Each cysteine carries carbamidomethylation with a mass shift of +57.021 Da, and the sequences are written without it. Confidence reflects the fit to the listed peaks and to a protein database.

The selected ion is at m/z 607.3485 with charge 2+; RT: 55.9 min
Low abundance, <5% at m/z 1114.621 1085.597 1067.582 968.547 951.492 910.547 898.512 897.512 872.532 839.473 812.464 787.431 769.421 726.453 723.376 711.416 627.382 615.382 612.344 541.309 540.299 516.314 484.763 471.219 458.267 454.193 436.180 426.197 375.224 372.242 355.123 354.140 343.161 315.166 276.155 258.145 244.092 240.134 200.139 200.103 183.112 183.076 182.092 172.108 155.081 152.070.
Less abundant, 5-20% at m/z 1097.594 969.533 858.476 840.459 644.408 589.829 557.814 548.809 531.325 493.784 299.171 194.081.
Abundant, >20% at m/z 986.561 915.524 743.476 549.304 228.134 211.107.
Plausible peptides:
1) VQAGDVLRVEK (prob. 99%)
Modifications: none
Calculated monoisotopic mass: 1212.6826 Da
Bond coverage: 9 of 10
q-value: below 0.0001
Residues the ladder does not order: G4-D5
Peak annotations:
ion	m/z
y(9)	986.561
b(2)	228.134
y(8)	915.524
y(10)-NH3^2+	549.304
b(2)-NH3	211.107
y(6)	743.476
y(10)-H2O^2+	548.809
y(5)	644.408
y(10)-NH3	1097.594
b(3)	299.171
y(10)^2+	557.814
y(9)-NH3	969.533
y(4)	531.325
y(9)^2+	493.784
y(9)-H2O	968.547
a(2)	200.139
b(10)	1067.582
y(2)-H2O	258.145
y(10)	1114.621
int(QA)	200.103
int(QA-CO)	172.108
y(3)	375.224
y(2)	276.155
y(6)^2+	372.242
int(AGD)	244.092
b(8)	839.473
b(5)	471.219
y(8)^2+	458.267
int(AGDV)	343.161
b(5)-NH3	454.193
y(6)-NH3	726.453
y(8)-H2O	897.512
y(5)-NH3	627.382

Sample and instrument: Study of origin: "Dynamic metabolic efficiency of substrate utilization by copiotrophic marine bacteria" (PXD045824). The study covers Alteromonas macleodii and Ruegeria pomeroyi DSS-3. Sample conditions: strain: DSS-3; material: cells; medium: glucose + acetate. The protease here was trypsin. Instrument of acquisition: Orbitrap Fusion.